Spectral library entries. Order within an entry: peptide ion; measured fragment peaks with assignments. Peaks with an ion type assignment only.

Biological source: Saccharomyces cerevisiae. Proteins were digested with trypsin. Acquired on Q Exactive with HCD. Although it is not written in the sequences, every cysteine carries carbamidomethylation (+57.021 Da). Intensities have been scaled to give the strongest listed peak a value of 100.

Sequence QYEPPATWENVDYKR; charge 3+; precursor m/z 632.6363
(136.075 | 48) (immonium Y)
(141.101 | 18) (internal PA-CO)
(159.091 | 87) (immonium W)
(169.096 | 16) (internal PA)
(175.118 | 58) (y1)
(209.091 | 15) (internal EP-H2O)
(227.101 | 19) (internal EP)
(252.133 | 13) (internal PAT-H2O)
(260.138 | 13) (internal TW-CO)
(264.132 | 34) (a2)
(266.149 | 15) (internal PPA)
(270.143 | 18) (internal PAT)
(274.117 | 37) (b2-H2O)
(275.101 | 18) (b2-NH3)
(288.133 | 7) (internal TW)
(292.128 | 17) (b2)
(303.213 | 12) (y2)
(367.196 | 13) (internal PPAT)
(403.158 | 33) (b3-H2O)
(421.169 | 12) (b3)
(466.275 | 54) (y3)
(492.577 | 14) (y12^3+)
(492.913 | 21) (y12^3+ 13C)
(500.211 | 21) (b4-H2O)
(581.301 | 57) (y4)
(641.312 | 12) (y10^2+)
(668.300 | 16) (b6-H2O)
(680.367 | 27) (y5)
(682.320 | 13) (internal PPATWE)
(689.839 | 31) (y11^2+)
(690.339 | 52) (y11^2+ 13C)
(729.356 | 21) (y12-H2O^2+)
(738.364 | 100) (y12^2+)
(777.385 | 17) (y6-NH3)
(794.413 | 74) (y6)
(905.443 | 7) (y7-H2O)
(906.432 | 14) (y7-NH3)
(923.454 | 56) (y7)
(1109.533 | 31) (y8)
(1210.585 | 24) (y9)
(1378.664 | 17) (y11)
Assignment confidence: high, 99%

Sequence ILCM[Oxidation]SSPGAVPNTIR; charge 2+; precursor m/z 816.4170
(133.042 | 10) (immonium C(cam))
(175.118 | 5) (y1)
(187.143 | 2) (internal TI-CO)
(199.179 | 4) (a2)
(215.138 | 3) (internal TI)
(227.174 | 4) (b2)
(274.120 | 3) (internal LC)
(288.201 | 4) (y2)
(308.071 | 12) (internal CM[Oxidation])
(377.092 | 3) (internal CM[Oxidation]S-H2O)
(387.204 | 14) (b3)
(395.103 | 4) (internal CM[Oxidation]S)
(482.133 | 3) (internal CM[Oxidation]SS)
(534.238 | 3) (b4)
(583.318 | 3) (y5-NH3)
(600.342 | 59) (y5)
(699.411 | 10) (y6)
(703.326 | 4) (y13^2+)
(924.520 | 100) (y9)
(1011.547 | 19) (y10)
(1098.584 | 17) (y11)
(1181.616 | 9) (y12-CH4SO)
Assignment confidence: high, 99%

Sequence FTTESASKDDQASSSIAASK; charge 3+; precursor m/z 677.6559
(120.081 | 100) (immonium F)
(129.102 | 38) (y1-H2O)
(130.086 | 7) (y1-NH3)
(147.112 | 21) (y1)
(159.076 | 6) (internal SA)
(185.091 | 8) (internal TT-H2O)
(203.102 | 13) (internal TT)
(216.133 | 19) (y2-H2O)
(221.128 | 74) (a2)
(231.111 | 30) (b2-H2O)
(234.144 | 15) (y2)
(249.122 | 20) (b2)
(332.159 | 12) (b3-H2O)
(376.216 | 21) (y4)
(489.302 | 12) (y5)
(654.323 | 12) (y13^2+)
(663.363 | 18) (y7)
(750.397 | 51) (y8)
(776.873 | 54) (y16^2+)
(821.431 | 37) (y9)
(891.917 | 44) (y18^2+)
(949.489 | 12) (y10)
(1179.547 | 20) (y12)
Assignment confidence: high, 99%